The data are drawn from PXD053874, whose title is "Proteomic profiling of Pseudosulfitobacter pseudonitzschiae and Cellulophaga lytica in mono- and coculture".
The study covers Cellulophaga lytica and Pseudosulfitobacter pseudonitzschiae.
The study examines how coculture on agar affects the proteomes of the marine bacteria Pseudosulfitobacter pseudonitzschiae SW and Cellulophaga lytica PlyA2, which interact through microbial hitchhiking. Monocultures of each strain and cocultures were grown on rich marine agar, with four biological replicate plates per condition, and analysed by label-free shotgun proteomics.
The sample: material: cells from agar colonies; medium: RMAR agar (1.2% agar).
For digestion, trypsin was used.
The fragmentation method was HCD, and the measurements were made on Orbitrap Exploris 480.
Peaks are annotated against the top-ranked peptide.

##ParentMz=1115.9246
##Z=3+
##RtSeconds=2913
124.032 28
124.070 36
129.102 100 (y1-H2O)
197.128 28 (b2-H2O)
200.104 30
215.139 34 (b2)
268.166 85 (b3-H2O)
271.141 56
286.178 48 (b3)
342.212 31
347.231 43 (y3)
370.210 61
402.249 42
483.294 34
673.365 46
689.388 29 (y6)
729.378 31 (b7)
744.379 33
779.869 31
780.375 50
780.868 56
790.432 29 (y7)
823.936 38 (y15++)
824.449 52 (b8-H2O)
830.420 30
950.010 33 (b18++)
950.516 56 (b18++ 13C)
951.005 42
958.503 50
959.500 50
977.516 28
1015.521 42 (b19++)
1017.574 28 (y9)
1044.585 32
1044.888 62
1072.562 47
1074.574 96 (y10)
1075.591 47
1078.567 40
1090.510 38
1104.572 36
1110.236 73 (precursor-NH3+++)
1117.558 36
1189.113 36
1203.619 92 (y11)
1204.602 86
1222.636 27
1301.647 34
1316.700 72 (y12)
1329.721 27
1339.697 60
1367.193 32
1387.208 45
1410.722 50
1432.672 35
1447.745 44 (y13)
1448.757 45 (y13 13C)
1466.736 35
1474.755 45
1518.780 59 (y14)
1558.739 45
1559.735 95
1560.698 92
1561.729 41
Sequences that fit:
  ITALQSDIKATEEDALKAMLEGNLTDQVSLK, probability 90%
Modified residues: none | Formula: C143H245N37O52S | Mass error: +4.0 ppm | Share of listed intensity explained: 38% | Cleavages seen: 13 of 30 | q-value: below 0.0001 | Taxon: Cellulophaga lytica | Neutral mass: 3344.752 Da
Probable co-eluting peptide: AAGAVIMEPIMKMEVLTPEENMGDIVGDLNR (3+), giving b3 200.104, b4 271.141, b5 370.210, b6 483.294, y6 673.365